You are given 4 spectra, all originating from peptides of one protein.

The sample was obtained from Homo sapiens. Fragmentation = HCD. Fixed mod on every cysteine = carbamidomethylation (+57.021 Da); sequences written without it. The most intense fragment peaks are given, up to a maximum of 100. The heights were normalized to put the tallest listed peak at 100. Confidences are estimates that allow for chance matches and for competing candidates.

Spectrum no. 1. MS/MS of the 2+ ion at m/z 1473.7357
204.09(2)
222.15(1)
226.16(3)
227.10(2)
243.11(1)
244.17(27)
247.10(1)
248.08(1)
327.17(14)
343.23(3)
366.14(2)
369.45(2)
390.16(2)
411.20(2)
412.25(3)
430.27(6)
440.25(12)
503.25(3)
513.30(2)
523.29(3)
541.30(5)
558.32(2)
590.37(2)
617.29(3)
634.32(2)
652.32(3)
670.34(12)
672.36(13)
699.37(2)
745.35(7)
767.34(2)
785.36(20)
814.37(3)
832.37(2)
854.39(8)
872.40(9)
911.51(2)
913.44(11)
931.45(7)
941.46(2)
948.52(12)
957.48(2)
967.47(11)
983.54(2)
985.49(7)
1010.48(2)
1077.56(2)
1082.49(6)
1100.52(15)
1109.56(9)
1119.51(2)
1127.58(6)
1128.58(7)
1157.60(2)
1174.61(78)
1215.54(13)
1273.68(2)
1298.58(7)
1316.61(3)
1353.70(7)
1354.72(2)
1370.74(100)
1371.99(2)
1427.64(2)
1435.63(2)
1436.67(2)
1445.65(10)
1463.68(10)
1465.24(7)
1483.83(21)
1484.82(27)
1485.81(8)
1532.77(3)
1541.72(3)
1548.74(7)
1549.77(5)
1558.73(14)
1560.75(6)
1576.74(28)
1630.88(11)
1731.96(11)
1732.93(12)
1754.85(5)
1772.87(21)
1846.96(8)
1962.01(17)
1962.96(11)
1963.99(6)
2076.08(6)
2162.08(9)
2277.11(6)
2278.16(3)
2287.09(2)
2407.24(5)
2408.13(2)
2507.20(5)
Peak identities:
y(2) +PK 244.17
y(3) +V 343.23
y(4) +S 430.27
y(5) +Q 558.32
y(6) +N 672.36
y(8) +YI 948.52
y(9) +E 1077.56
y(10) +P 1174.61
y(11) +V 1273.68
y(12) +P 1370.74
y(13) +L 1483.83
y(14) +F 1630.88
y(15) +T 1731.96
y(16) +D 1846.96
y(17) +D 1962.01
y(19) +SI 2162.08
y(20) +D 2277.11
y(22) +TE 2507.20
b(4) 327.17
b(5) +L 440.25
b(6) +T 541.30
b(7) +E 670.34
b(8) +D 785.36
b(9) +S 872.40
b(10) +I 985.49
b(11) +D 1100.52
b(12) +D 1215.54
b(13) +T 1316.61
b(14) +F 1463.68
b(15) +L 1576.74
b(17) +PV 1772.87
y(2)-H2O 226.16
y(4)-H2O 412.25
y(10)-NH3 1157.60
y(12)-NH3 1353.70
b(6)-H2O 523.29
b(7)-H2O 652.32
b(8)-H2O 767.34
b(9)-H2O 854.39
b(10)-H2O 967.47
b(11)-H2O 1082.49
b(13)-H2O 1298.58
b(14)-H2O 1445.65
b(15)-H2O 1558.73
b(17)-H2O 1754.85
a(6) 513.30
a(15) 1548.74
parent-NH3++ 1465.24
int. PE 227.10
int. PEYI 503.25
int. PEYIN 617.29
int. PVPEYI 699.37
int. PEYINQ 745.35
y(13) isotope 1484.82
Putative peptide: PTGALTEDSIDDTFLPVPEYINQSVPK
Probability correct: 99%
Other candidates: nothing close

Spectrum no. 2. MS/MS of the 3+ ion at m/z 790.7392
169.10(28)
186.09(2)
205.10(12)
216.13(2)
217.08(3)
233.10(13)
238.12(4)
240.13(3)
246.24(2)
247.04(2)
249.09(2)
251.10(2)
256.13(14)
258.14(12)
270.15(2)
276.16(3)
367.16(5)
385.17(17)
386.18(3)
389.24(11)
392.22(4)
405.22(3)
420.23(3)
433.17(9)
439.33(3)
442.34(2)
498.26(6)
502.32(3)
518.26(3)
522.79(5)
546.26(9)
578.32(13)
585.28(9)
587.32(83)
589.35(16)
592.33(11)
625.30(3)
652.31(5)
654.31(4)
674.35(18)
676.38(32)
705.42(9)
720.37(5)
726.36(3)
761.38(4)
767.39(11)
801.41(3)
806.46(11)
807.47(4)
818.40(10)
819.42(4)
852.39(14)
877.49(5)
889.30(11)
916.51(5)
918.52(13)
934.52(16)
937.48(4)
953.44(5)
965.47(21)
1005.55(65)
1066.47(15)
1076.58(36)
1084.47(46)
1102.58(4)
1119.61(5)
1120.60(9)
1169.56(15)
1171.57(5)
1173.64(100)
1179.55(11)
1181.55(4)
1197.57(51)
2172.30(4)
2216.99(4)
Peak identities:
y(2) +EK 276.16
y(3) +L 389.24
y(4) +I 502.32
y(5) +S 589.35
y(6) +S 676.38
y(8) +EI 918.52
y(9) +S 1005.55
y(10) +A 1076.58
y(11) +P 1173.64
y(11)++ 587.32
b(2) +MT 233.10
b(6) 652.31
b(10) 1084.47
b(11) +I 1197.57
y(2)-H2O 258.14
y(11)-H2O++ 578.32
b(10)-H2O 1066.47
b(11)-H2O 1179.55
a(2) 205.10
a(11) 1169.56
int. PA 169.10
int. SK 216.13
int. SE 217.08
int. PAS-H2O 238.12
int. PAS 256.13
int. PASE 385.17
int. PYDG 433.17
int. PASEI 498.26
int. PYDGI 546.26
int. PASEIS 585.28
Putative peptide: MTFGSKPYDGIPASEISSILEK
Probability correct: 99%
Other candidates: nothing close

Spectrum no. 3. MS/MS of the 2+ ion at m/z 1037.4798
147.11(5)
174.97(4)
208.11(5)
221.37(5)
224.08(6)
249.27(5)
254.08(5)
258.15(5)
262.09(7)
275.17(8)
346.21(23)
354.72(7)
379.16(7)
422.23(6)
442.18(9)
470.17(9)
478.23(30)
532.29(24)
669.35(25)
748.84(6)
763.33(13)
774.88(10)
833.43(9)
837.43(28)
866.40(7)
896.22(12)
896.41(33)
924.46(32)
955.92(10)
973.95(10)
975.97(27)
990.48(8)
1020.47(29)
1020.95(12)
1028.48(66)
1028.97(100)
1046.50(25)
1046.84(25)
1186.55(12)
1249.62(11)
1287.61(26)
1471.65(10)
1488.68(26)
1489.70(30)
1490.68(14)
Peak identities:
y(1) +K 147.11
y(2) +Q 275.17
y(3) +A 346.21
y(4) +W 532.29
y(5) +H 669.35
y(7) +PA 837.43
y(8) +S 924.46
y(10) +FD 1186.55
y(11) +T 1287.61
y(13) +NS 1488.68
y(2)-NH3 258.15
y(13)-NH3 1471.65
b(2)-H2O 208.11
b(4)-NH3 470.17
int. TC 262.09
Putative peptide: QPTCVNSTFDSPAHWAQK
Probability correct: 99%
Other candidates: nothing close

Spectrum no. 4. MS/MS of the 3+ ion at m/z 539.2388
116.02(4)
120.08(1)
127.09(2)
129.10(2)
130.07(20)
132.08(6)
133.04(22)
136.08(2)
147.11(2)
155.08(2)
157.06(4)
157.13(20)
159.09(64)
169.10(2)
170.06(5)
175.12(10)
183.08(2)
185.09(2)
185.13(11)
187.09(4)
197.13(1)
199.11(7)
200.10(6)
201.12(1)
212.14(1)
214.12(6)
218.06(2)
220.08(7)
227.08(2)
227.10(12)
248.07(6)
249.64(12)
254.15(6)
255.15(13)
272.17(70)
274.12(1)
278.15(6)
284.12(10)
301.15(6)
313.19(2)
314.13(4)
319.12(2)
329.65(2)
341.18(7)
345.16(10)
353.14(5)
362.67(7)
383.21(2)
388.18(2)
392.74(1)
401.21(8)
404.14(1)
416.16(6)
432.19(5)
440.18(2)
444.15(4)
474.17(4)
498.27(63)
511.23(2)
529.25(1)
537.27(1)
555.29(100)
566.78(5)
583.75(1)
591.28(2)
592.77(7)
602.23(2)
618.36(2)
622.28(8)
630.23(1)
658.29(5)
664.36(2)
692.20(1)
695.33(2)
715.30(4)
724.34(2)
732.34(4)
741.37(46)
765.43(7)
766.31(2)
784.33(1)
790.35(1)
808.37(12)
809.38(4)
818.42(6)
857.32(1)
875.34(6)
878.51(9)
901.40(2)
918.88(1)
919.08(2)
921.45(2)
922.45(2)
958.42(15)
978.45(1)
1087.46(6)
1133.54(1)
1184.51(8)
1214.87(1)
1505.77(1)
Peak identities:
y(1) +R 175.12
y(2) +P 272.17
y(3) +E 401.21
y(4) +P 498.27
y(4)++ 249.64
y(5) +G 555.29
y(5)++ 278.15
y(6) +W 741.37
y(7) +C 901.40
y(8) +G 958.42
y(9) +E 1087.46
y(10) +P 1184.51
y(10)++ 592.77
b(2) +AL 185.13
b(3) +C 345.16
b(4) +S 432.19
b(5) +P 529.25
b(6) +E 658.29
b(7) +G 715.30
b(8) +C 875.34
y(2)-NH3 255.15
y(3)-H2O 383.21
y(6)-NH3 724.34
y(6)-NH3++ 362.67
y(10)-H2O++ 583.75
b(5)-H2O 511.23
b(8)-H2O 857.32
a(2) 157.13
int. GP-CO 127.09
int. GP 155.08
int. SP 185.09
int. PE-CO 199.11
int. GC 218.06
int. CS-CO 220.08
int. PE 227.10
int. CS 248.07
int. LC 274.12
int. PEG 284.12
int. SPE 314.13
int. GCW 404.14
int. PEGC 444.15
int. CSPE 474.17
immonium C(cam) 133.04
immonium W 159.09
Putative peptide: ALCSPEGCWGPEPR
Probability correct: 99%
Other candidates: nothing close

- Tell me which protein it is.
  Epidermal growth factor receptor (EGFR, P00533).

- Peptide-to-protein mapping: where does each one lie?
  ALCSPEGCWGPEPR (508-521), MTFGSKPYDGIPASEISSILEK (908-929), PTGALTEDSIDDTFLPVPEYINQSVPK (1073-1099), QPTCVNSTFDSPAHWAQK (1143-1160).

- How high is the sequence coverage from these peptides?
  Sequence coverage is 7% (81 of 1210 residues).